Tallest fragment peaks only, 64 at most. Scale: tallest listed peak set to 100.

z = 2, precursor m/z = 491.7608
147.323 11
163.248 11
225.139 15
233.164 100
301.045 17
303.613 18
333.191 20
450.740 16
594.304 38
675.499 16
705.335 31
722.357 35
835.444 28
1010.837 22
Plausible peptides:
1. FLQFNWK [very strong]
PTMs: none
Formula: C50H67N11O10
Monoisotopic mass: 981.5072 Da
Mass error: -0.2 ppm
Share of listed intensity explained: 67%
Bonds covered: 4 of 6
Peptide ends: one end was not made by the enzyme
Order not fixed by the main ion series: F4-N5, W6-K7
Interpreted peaks:
  233.16 a2
  333.19 y2
  594.30 y4
  705.34 y5-NH3
  722.36 y5
  835.44 y6

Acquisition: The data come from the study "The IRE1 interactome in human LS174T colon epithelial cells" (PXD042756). The origin of the sample is Homo sapiens. Sample conditions: strain: LS174T; material: colon epithelial cell line. The digestion used trypsin. The instrument in this experiment was Q Exactive. Peaks come from MaxQuant's processed lists, in which most multiply charged fragments are given as 1+.